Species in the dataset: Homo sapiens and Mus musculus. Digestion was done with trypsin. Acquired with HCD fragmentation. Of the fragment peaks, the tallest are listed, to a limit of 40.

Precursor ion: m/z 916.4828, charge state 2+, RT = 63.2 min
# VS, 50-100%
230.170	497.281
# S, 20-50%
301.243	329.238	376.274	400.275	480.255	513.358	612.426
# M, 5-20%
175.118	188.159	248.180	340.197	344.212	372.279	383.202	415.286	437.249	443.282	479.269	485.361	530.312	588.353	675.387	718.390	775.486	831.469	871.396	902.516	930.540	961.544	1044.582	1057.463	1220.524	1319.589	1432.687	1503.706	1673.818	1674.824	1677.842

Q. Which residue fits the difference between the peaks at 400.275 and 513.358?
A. It works out to 113.083, which fits leucine or isoleucine (L/I) (residue mass 113.084).

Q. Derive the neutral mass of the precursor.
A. With 1.00728 as the proton mass, (m/z − 1.00728) × 2 = 1830.951 Da.

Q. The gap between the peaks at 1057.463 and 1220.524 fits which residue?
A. The distance between the peaks is 163.061, which fits the residue mass of tyrosine (Y), 163.063.

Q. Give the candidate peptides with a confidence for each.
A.
#1 (+229.16)-VALVYGQ(+0.98)MNEPPGAR, very likely, 95%

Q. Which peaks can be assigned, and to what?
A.
y(1): 175.118
whole tag: 230.170
a(1): 301.243
b(1): 329.238
a(2): 372.279
y(4)-NH3: 383.202
b(2): 400.275
y(5)-NH3: 480.255
a(3): 485.361
y(5): 497.281
b(3): 513.358
b(4): 612.426
b(5): 775.486
y(8): 871.396
b(7): 961.544
y(10): 1057.463
y(11): 1220.524
y(12): 1319.589
y(13): 1432.687
y(14): 1503.706

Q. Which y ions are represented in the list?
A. y1, y5, y8, y10, y11, y12, y13 and y14.